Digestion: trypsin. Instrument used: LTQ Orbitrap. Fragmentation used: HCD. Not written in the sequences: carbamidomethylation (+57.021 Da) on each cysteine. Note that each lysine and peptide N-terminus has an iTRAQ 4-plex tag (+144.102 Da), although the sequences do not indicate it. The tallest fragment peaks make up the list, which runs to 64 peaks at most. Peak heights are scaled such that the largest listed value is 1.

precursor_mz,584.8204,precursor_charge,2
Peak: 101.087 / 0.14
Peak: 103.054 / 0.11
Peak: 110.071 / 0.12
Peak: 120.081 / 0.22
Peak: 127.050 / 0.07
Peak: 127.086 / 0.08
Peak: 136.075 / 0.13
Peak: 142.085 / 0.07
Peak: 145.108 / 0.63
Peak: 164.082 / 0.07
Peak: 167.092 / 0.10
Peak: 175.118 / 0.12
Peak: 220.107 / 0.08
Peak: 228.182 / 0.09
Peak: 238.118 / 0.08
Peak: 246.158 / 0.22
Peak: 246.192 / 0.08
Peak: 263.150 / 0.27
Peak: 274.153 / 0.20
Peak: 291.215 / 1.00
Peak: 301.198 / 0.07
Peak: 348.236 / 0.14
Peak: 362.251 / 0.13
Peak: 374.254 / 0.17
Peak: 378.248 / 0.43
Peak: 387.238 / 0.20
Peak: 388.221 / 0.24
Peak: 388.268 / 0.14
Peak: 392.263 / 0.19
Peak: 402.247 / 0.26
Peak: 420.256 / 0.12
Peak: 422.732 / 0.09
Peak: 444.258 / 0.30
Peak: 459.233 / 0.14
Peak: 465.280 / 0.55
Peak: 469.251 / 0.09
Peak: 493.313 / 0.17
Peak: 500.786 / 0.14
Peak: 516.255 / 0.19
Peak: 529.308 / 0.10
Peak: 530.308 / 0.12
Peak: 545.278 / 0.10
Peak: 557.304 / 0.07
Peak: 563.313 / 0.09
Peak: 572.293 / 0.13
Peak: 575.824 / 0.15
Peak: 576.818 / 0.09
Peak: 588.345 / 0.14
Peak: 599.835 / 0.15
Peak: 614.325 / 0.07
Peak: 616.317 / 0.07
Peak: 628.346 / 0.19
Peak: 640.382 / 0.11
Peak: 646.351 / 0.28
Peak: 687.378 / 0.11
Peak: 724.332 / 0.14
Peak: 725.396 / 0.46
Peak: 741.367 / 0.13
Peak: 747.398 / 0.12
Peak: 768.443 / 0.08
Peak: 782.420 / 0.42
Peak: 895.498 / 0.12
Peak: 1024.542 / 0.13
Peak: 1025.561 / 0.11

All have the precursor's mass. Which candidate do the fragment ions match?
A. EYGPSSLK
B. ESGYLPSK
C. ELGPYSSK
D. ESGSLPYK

Chosen: C (ELGPYSSK). A count of matched b and y ions gives 3 for A, 4 for B, 10 for C and 3 for D.

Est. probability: 99%
What each peak is: 136.08 = immonium Y; 145.11 = cleaved tag; 246.16 = a_1+; 274.15 = b_1+; 291.22 = y_1+; 378.25 = y_2+; 387.24 = b_2+; 444.26 = b_3+; 465.28 = y_3+; 575.82 = precursor-H2O++; 628.35 = y_4+; 725.40 = y_5+; 782.42 = y_6+; 895.50 = y_7+